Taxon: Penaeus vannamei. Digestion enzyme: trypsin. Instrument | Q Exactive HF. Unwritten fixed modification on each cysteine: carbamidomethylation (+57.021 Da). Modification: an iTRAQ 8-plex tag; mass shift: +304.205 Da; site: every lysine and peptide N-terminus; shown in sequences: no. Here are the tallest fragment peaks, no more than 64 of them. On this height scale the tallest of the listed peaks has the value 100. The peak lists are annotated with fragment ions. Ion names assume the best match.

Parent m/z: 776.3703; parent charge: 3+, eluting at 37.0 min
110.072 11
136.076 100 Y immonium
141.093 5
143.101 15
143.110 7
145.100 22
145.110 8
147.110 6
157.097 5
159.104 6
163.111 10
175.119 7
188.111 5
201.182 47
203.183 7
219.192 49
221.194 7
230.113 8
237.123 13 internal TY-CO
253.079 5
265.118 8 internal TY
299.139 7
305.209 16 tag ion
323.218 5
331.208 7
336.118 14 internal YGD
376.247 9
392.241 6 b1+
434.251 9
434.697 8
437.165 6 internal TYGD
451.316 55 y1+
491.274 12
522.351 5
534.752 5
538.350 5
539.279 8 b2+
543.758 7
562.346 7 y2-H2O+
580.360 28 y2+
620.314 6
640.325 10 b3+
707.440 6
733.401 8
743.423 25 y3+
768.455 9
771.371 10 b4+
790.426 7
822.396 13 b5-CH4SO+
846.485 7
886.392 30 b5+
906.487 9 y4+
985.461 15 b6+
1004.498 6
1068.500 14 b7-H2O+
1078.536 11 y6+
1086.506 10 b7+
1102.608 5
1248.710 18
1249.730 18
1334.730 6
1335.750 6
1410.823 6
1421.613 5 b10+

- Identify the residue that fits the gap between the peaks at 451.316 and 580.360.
  The observed gap, 129.044, agrees with the residue mass of glutamate (E), 129.043.

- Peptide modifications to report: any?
  Yes. Present: oxidation on M2.

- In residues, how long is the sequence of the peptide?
  Number of residues: 14.

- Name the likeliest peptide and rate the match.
  SM[+15.9949]TMDVTYGDYYEK, 99%

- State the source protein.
  protein-glutamine gamma-glutamyltransferase (B6CGM1), residues 619 to 632.

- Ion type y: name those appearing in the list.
  y1, y2, y3, y4 and y6.